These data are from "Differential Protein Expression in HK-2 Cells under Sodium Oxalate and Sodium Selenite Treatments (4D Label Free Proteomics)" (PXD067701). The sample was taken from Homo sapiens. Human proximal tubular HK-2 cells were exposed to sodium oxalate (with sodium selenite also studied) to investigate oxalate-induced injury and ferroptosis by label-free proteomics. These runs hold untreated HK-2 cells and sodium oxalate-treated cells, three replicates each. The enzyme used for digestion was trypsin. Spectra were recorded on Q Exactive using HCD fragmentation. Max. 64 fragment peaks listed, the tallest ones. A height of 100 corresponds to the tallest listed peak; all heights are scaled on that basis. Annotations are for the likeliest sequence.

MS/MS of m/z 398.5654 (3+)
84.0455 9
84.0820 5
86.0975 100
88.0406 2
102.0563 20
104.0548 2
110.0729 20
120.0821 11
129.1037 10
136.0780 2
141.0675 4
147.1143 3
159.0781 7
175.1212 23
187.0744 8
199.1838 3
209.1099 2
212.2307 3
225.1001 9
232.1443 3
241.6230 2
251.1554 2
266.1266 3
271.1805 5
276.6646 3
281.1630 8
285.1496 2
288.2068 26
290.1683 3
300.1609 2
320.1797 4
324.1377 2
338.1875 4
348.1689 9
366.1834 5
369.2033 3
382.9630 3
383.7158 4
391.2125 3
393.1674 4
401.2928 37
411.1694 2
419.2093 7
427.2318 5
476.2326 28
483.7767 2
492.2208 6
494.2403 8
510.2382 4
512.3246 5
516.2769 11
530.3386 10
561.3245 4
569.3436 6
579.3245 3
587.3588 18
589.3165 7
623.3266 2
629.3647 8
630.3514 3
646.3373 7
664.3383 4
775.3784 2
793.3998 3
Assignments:
  175.1212 y1
  288.2068 y2
  401.2928 y3
  530.3386 y4
  587.3588 y5
  366.1834 b3
  494.2403 b5
  793.3998 b8
  271.1805 y2-NH3
  512.3246 y4-H2O
  569.3436 y5-H2O
  348.1689 b3-H2O
  419.2093 b4-H2O
  476.2326 b5-H2O
  589.3165 b6-H2O
  646.3373 b7-H2O
  775.3784 b8-H2O
  102.0563 a1
  338.1875 a3
  159.0781 int GE-CO
  187.0744 int GE
  266.1266 int HAG
  300.1609 int LGE
  84.0455 E-H2O immonium
  86.0975 L/I immonium
  110.0729 H immonium
Putative peptide: EVHAGLGELLR, 99%
Formula: C52H88N16O16; Calculated mass: 1192.6564 Da; Precursor error: +15.0 ppm; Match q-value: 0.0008; Source protein: Serpin H1 (SERPINH1, P50454); Observed mass: 1192.674 Da; Specificity: one end was not made by the enzyme